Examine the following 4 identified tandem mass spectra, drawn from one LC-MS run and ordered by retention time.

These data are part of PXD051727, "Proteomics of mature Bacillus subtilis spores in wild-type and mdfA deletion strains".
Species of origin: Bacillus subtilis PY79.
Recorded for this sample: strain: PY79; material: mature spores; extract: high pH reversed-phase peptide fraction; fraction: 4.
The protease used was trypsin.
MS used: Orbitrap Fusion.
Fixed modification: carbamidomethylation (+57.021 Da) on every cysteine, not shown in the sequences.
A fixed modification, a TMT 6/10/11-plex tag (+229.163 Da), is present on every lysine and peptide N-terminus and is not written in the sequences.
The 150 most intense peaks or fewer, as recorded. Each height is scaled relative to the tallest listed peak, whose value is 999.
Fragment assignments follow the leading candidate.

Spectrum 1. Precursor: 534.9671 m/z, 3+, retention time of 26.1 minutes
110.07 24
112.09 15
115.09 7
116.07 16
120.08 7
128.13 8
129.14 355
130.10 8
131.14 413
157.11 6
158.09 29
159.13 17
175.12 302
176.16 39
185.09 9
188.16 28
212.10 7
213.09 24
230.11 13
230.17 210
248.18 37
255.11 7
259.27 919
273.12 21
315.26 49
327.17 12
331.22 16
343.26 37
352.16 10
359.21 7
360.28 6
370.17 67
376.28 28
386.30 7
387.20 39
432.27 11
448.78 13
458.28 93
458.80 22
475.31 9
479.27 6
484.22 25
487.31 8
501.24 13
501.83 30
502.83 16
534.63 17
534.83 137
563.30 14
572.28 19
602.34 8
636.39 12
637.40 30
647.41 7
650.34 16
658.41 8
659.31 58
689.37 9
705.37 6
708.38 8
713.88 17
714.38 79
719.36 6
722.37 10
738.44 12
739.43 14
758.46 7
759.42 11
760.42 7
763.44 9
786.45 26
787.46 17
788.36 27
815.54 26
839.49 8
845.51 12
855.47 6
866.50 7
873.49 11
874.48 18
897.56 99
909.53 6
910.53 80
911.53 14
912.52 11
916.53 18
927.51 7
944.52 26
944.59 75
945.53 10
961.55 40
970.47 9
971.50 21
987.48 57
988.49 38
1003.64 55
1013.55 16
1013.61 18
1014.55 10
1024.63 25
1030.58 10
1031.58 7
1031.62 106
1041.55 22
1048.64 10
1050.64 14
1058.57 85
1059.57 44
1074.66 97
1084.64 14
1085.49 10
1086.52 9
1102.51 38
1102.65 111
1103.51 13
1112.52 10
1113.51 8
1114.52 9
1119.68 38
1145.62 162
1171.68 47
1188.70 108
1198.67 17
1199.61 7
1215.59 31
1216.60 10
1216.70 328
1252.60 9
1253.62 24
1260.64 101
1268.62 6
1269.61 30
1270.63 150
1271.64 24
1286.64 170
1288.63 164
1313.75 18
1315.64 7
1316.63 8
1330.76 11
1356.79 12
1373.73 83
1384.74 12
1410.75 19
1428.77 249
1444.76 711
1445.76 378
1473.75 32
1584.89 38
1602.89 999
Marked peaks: imm(R-NH3) 112.09, reporter ion 128.13, reporter ion 129.14, reporter ion 131.14, y1-H2O 157.11, y1-NH3 158.09, y1 175.12, whole tag 230.17, y2-NH3 273.12, a1 315.26, b1 343.26, y3-NH3 370.17, y3 387.20, b2 458.28, y4-NH3 484.22, y4 501.24, y5 572.28, DKE internal 602.34, y6 659.31, DKES internal 689.37, y7 788.36, b3 815.54, b4 944.59, b5-H2O 1013.61, b5 1031.62, a6 1074.66, b6-H2O 1084.64, b6 1102.65, y8 1145.62, a7 1188.70, b7 1216.70, y9 1260.64, b8 1313.75, b9 1428.77, prec 1602.89
Top candidate: IDKESANPDR (almost certain)
PTMs: only the fixed ones; Calculated mass: 1601.8779 Da; Mass error: +1.0 ppm; Bonds covered: 9 of 9

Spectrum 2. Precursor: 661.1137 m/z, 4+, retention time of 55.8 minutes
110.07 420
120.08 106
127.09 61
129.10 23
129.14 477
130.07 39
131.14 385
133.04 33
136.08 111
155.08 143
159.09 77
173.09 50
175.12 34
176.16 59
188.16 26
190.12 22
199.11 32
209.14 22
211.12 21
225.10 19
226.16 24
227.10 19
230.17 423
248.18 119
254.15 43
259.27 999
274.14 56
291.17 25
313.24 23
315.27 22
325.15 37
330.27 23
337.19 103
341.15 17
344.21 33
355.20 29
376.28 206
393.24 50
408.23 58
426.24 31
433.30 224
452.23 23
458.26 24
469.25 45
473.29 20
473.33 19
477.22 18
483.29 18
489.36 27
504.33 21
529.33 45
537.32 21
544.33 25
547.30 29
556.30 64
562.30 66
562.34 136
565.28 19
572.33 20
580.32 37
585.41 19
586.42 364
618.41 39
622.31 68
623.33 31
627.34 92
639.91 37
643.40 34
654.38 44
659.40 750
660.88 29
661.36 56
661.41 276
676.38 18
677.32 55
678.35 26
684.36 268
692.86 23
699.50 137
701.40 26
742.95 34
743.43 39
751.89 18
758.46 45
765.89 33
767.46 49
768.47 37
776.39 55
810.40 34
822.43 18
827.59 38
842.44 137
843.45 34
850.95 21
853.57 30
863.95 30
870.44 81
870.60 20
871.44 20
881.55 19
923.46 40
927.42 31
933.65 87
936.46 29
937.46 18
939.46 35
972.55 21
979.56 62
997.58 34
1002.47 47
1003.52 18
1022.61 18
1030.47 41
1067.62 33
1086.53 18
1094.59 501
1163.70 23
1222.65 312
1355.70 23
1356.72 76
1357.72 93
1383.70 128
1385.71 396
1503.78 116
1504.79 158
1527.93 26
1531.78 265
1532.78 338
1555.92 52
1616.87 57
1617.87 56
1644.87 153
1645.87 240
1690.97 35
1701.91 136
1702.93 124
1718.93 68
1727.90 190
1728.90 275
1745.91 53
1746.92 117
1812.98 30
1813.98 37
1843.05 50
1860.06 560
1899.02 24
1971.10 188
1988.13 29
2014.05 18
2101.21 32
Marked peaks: imm(H) 110.07, imm(F) 120.08, reporter ion 129.14, reporter ion 131.14, imm(Y) 136.08, PE-CO internal 199.11, PE internal 227.10, whole tag 230.17, b1 344.21, y1 376.28, y2 433.30, DK internal 473.29, y3-H2O 544.33, y3 562.34, b3 622.31, y4 659.40, b7-H2O^2 684.36, y5 758.46, b4 979.56, b5 1094.59, b6 1222.65, a7 1357.72, b7 1385.71, a8 1504.79, b8 1532.78, a9 1617.87, y12-H2O 1644.87, b9 1645.87, b10-H2O 1728.90, b10 1746.92
Top candidate: NYDKDQYFLTHVPEGK (almost certain)
PTMs: only the fixed ones; Calculated mass: 2640.4156 Da; Mass error: +3.8 ppm; Bonds covered: 14 of 15

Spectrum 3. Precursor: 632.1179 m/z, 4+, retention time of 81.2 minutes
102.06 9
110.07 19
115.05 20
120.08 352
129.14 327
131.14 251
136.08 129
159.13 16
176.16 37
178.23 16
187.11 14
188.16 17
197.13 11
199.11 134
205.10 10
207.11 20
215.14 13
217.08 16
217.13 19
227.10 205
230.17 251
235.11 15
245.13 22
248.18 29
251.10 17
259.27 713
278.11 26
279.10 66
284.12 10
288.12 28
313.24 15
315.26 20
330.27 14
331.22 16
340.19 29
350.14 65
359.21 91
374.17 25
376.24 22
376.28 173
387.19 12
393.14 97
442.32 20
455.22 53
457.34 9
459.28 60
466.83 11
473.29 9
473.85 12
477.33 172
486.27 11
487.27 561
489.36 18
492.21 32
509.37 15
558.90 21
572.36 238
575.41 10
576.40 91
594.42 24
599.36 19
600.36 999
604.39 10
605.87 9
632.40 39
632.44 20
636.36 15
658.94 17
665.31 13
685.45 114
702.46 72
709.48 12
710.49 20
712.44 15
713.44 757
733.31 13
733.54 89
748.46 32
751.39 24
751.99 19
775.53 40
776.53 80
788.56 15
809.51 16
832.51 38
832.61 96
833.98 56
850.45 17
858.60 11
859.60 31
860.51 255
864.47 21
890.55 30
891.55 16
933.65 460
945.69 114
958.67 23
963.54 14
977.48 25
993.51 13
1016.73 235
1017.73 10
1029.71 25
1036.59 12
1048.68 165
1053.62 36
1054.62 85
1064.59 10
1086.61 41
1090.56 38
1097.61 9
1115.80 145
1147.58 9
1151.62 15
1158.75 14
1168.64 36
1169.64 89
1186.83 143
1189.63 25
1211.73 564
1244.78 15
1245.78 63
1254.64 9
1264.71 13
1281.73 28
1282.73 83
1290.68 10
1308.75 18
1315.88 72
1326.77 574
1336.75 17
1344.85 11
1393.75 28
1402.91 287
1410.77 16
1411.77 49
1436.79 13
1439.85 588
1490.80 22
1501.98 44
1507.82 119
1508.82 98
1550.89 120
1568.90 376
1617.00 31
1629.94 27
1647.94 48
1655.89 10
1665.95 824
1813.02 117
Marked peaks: imm(E) 102.06, imm(F) 120.08, reporter ion 129.14, reporter ion 131.14, imm(Y) 136.08, PE-CO internal 199.11, FP-CO internal 217.13, PE internal 227.10, whole tag 230.17, FP internal 245.13, DY-CO internal 251.10, DY internal 279.10, a1 331.22, PEI internal 340.19, b1 359.21, FPE internal 374.17, y1 376.28, PEID internal 455.22, KV internal 457.34, a2 459.28, DK internal 473.29, y2 477.33, b2 487.27, a3 572.36, y3 576.40, b3 600.36, YDK internal 636.36, a4 685.45, b4 713.44, PEIDYD internal 733.31, DYDK internal 751.39, a5 832.51, b5 860.51, y4 933.65, y5 1048.68, b7 1086.61, y7-H2O 1308.75, y7 1326.77, y8 1439.85, y9-H2O 1550.89, y9 1568.90, y10-H2O 1647.94, y10 1665.95, y11 1813.02
Top candidate: EQLIFPEIDYDKVTK (almost certain)
PTMs: only the fixed ones; Calculated mass: 2524.4397 Da; Mass error: +1.1 ppm; Bonds covered: 13 of 14

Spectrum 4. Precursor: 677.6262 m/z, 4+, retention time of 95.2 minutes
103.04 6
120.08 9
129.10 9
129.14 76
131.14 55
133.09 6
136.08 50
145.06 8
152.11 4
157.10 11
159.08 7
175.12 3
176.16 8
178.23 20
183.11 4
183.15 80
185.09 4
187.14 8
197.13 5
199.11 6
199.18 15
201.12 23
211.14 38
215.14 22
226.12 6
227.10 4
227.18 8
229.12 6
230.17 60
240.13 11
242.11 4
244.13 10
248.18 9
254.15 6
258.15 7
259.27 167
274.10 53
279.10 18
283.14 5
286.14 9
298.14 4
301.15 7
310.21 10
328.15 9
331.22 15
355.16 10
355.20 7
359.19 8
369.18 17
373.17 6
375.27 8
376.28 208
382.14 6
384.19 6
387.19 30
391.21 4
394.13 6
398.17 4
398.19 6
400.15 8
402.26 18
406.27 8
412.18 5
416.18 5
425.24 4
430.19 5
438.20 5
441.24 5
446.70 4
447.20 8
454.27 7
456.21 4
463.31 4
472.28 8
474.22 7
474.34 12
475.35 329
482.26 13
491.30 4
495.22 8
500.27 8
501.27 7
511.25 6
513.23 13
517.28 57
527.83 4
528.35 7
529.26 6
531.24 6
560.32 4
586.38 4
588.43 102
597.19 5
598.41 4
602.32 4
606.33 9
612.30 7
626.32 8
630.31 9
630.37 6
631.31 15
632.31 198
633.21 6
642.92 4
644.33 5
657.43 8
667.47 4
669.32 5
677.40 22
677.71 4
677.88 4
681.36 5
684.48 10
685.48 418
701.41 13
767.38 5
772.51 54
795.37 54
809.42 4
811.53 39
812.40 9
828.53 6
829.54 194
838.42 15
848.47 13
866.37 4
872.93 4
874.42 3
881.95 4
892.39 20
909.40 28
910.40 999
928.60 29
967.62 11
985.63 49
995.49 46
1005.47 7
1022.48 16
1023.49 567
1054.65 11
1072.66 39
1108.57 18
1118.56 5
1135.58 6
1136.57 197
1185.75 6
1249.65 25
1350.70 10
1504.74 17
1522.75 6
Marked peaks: GV-CO internal 129.10, reporter ion 129.14, reporter ion 131.14, imm(Y) 136.08, SG internal 145.06, GV internal 157.10, TG internal 159.08, LS-H2O internal 183.11, PI-CO internal 183.15, SP internal 185.09, LT-CO internal 187.14, LT-H2O internal 197.13, LI-CO internal 199.18, LS internal 201.12, PI internal 211.14, LT internal 215.14, SGV-H2O internal 226.12, LI internal 227.18, DL internal 229.12, whole tag 230.17, LSG-H2O internal 240.13, GSP internal 242.11, SGV internal 244.13, LSG internal 258.15, TGD internal 274.10, DY internal 279.10, GDL internal 286.14, SGVG internal 301.15, PIV internal 310.21, b1 331.22, GSPI internal 355.20, GDLS internal 373.17, y1 376.28, LTGD internal 387.19, DDY internal 394.13, b2 402.26, y6-H2O^2 406.27, y2 475.35, b3 517.28, y9-H2O^2 527.83, y3 588.43, b4 632.31, y4-H2O 667.47, y4 685.48, a5 767.38, y5 772.51, b5 795.37, y6-H2O 811.53, y6 829.54, b6-H2O 892.39, b6 910.40, y7 928.60, y8-H2O 967.62, y8 985.63, a7 995.49, b7-H2O 1005.47, b7 1023.49, y9-H2O 1054.65, y9 1072.66, a8 1108.57, b8-H2O 1118.56, b8 1136.57, y10 1185.75, b9 1249.65, b10 1350.70, b12-H2O 1504.74, b12 1522.75
Top candidate: TADDYDLILTGDLSGVGSPIVK (almost certain)
PTMs: only the fixed ones; Calculated mass: 2706.4733 Da; Mass error: +0.9 ppm; Bonds covered: 20 of 21